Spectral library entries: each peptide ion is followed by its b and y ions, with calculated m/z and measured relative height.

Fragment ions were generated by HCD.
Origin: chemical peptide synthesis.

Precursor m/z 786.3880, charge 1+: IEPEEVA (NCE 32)
> 189.123 5 [y2]
> 243.134 14 [b2]
> 318.166 9 [y3]
> 447.209 5 [y4]
> 469.229 4 [b4]
> 544.261 100 [y5]
> 598.272 8 [b5]
> 697.340 7 [b6]

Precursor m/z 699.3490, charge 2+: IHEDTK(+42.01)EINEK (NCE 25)
> 147.113 5 [y1]
> 251.150 55 [b2]
> 276.155 4 [y2]
> 380.193 15 [b3]
> 390.198 11 [y3]
> 495.220 6 [b4]
> 503.282 7 [y4]
> 596.267 2 [b5]
> 626.296 3 [b10++]
> 632.325 6 [y5]
> 642.807 100 [y10++]
> 766.373 4 [b6]
> 802.430 3 [y6]
> 895.416 12 [b7]
> 903.478 9 [y7]
> 1008.500 11 [b8]
> 1018.505 22 [y8]
> 1122.543 4 [b9]
> 1147.548 81 [y9]
> 1251.585 6 [b10]

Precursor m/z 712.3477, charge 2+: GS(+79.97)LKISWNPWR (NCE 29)
> 175.119 7 [y1]
> 361.198 3 [y2]
> 458.251 21 [y3]
> 543.796 25 [y8++]
> 572.294 17 [y4]
> 600.338 6 [y9++]
> 683.837 2 [y10++]
> 758.373 20 [y5]
> 845.405 100 [y6]
> 958.489 79 [y7]
> 1086.584 8 [y8]

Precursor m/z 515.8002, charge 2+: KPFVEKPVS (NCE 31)
> 106.050 3 [y1]
> 226.155 30 [b2]
> 302.171 46 [y3]
> 373.223 11 [b3]
> 403.226 7 [y7++]
> 413.745 38 [b7++]
> 430.266 28 [y4]
> 451.753 100 [y8++]
> 463.279 90 [b8++]
> 472.292 34 [b4]
> 559.309 23 [y5]
> 601.334 97 [b5]
> 658.377 38 [y6]
> 729.429 75 [b6]
> 805.445 63 [y7]
> 902.498 99 [y8]